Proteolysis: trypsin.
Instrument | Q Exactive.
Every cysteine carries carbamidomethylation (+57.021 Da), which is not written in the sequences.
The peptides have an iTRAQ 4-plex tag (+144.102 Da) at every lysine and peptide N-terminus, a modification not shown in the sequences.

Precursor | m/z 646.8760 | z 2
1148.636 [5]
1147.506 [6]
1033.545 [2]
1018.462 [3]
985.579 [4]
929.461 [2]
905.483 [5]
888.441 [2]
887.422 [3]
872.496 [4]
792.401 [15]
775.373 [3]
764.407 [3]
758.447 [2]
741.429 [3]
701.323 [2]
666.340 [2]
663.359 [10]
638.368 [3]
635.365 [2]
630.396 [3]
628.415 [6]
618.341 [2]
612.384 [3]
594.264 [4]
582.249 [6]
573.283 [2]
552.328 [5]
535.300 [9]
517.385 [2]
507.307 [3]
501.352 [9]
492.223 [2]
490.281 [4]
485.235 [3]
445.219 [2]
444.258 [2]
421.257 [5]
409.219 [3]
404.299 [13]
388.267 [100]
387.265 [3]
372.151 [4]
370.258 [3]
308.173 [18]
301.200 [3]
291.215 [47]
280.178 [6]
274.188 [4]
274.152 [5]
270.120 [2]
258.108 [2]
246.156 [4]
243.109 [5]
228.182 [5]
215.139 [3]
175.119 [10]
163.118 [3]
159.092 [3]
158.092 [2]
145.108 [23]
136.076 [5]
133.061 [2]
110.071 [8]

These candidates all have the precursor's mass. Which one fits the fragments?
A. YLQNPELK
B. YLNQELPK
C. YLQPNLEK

Candidate B, YLNQELPK. Count the b and y ions that match: 8 for A, 13 for B and 5 for C.

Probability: 99%
What each peak is: 291.215 = y1, 388.267 = y2, 501.352 = y3, 630.396 = y4, 758.447 = y5, 872.496 = y6, 985.579 = y7, 308.173 = b1, 421.257 = b2, 535.300 = b3, 663.359 = b4, 792.401 = b5, 905.483 = b6, 274.188 = y1-NH3, 370.258 = y2-H2O, 612.384 = y4-H2O, 741.429 = y5-NH3, 775.373 = b5-NH3, 280.178 = a1, 507.307 = a3, 635.365 = a4, 764.407 = a5, 638.368 = p-NH3++, 243.109 = NQ internal, 258.108 = QE internal, 372.151 = NQE internal, 485.235 = LNQE internal, 136.076 = imm(Y), 145.108 = cleaved tag